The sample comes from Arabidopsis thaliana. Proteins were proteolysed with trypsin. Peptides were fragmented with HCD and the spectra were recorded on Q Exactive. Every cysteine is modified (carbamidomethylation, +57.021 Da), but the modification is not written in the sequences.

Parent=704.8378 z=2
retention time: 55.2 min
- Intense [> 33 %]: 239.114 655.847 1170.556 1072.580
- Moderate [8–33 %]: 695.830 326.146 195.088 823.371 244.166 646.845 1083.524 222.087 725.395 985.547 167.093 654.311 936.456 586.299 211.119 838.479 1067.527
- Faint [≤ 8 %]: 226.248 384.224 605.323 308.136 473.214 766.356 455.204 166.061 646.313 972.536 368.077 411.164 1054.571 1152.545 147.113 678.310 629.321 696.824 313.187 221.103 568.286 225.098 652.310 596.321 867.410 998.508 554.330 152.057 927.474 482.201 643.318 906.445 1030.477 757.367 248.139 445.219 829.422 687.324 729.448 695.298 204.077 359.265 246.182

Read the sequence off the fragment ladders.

The precursor m/z of 704.8378 at charge 2+ translates to a neutral mass of 1407.661 Da.

The y ladder begins at 19.018 (water plus a proton) and is read from the C-terminus:
y1 147.113: +128.095 = K
y2 244.166: +97.053 = P
y3 411.164: +166.998 = S(+79.97)
y4 482.201: +71.037 = A
y6 652.310: +170.109 = a gap that fits A + V, or G + L/I (order open)
y7 766.356: +114.046 = N
y8 823.371: +57.015 = G
y9 936.456: +113.085 = L/I
y10 1083.524: +147.068 = F
y11 1170.556: +87.032 = S
From the final y ion to the whole peptide (MH+): 238.11 = a gap that fits H + T (order open)

Beginning at a proton (1.007), read the b ions from the N-terminus:
b2 239.114: +238.107 = a gap that fits H + T (order open)
b3 326.146: +87.032 = S
b4 473.214: +147.068 = F
b5 586.299: +113.085 = L/I
b6 643.318: +57.019 = G
b7 757.367: +114.049 = N
b9 927.474: +170.107 = a gap that fits A + V, or G + L/I (order open)
b10 998.508: +71.034 = A
End of the b ladder to MH+ - H2O: 392.15 = residues left unassigned

Reading, N- to C-terminus: [gap 238.107]SFLGN[gap 170.107]AS[+79.9663]PK (unresolved stretches are given as masses). Mass does not tell L from I, so L stands for either.

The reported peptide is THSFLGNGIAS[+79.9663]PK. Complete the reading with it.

- TH: calculated 238.107, observed 238.107
- GI: calculated 170.106, observed 170.107
Total: 1407.655 Da calculated, 1407.661 Da from the precursor.

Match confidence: firm, 99%
Fragment ions: y1 +K 147.113, y2 +P 244.166, y3 +S[+79.9663] 411.164, y4 +A 482.201, y6 +GI 652.310, y7 +N 766.356, y8 +G 823.371, y9 +L 936.456, y10 +F 1083.524, y11 +S 1170.556, y12²⁺ +H 654.311, b2 +TH 239.114, b3 +S 326.146, b4 +F 473.214, b5 +L 586.299, b6 +G 643.318, b7 +N 757.367, b9 +GI 927.474, b10 +A 998.508, y3-H3PO4 313.187, y4-H3PO4 384.224, y6-H3PO4 554.330, y8-H3PO4 725.395, y9-H3PO4 838.479, y10-H3PO4 985.547, y11-H3PO4 1072.580, y11-H2O 1152.545, y12-H3PO4²⁺ 605.323, b2-H2O 221.103, b3-H2O 308.136, b4-H2O 455.204, b5-H2O 568.286, b11-H3PO4 1067.527, a2 211.119, a4 445.219, p-H3PO4²⁺ 655.847, p-H2O²⁺ 695.830, HS internal 225.098